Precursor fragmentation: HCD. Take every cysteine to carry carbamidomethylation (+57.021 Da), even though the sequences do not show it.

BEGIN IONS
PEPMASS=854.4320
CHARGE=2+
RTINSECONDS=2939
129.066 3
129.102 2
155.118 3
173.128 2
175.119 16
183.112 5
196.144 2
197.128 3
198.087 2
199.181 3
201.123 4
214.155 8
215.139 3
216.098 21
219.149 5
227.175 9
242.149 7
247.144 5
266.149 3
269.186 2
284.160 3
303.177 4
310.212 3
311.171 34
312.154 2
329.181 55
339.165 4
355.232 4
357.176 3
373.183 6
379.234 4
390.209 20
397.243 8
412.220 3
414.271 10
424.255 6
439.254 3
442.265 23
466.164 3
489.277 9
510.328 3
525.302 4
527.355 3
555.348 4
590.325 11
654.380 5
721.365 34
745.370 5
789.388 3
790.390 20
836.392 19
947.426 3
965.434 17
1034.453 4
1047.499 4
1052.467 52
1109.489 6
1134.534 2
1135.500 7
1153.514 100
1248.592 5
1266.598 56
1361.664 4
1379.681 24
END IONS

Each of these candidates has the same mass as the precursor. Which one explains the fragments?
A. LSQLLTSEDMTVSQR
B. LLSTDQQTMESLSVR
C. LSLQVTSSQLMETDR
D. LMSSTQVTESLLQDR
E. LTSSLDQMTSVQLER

Pick A, LSQLLTSEDMTVSQR.

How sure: confident
Peak identities: a2+ (173.128), y1+ (175.119), b2-H2O+ (183.112), int. LT-H2O (197.128), int. SQ-H2O (198.087), int. LL-CO (199.181), b2+ (201.123), int. QL-CO (214.155), int. LT (215.139), int. SQ (216.098), int. LL (227.175), int. QL (242.149), y2+ (303.177), b3-H2O+ (311.171), b3-NH3+ (312.154), b3+ (329.181), int. QLL (355.232), y3-NH3+ (373.183), y3+ (390.209), a4+ (414.271), b4-H2O+ (424.255), b4+ (442.265), y4+ (489.277), a5+ (527.355), b5+ (555.348), y5+ (590.325), y6+ (721.365), y13-H2O++ (745.370), y7+ (836.392), y8-H2O+ (947.426), y8+ (965.434), y9-H2O+ (1034.453), y9+ (1052.467), y10-H2O+ (1135.500), y10+ (1153.514), y11-H2O+ (1248.592), y11+ (1266.598), y12-H2O+ (1361.664), y12+ (1379.681)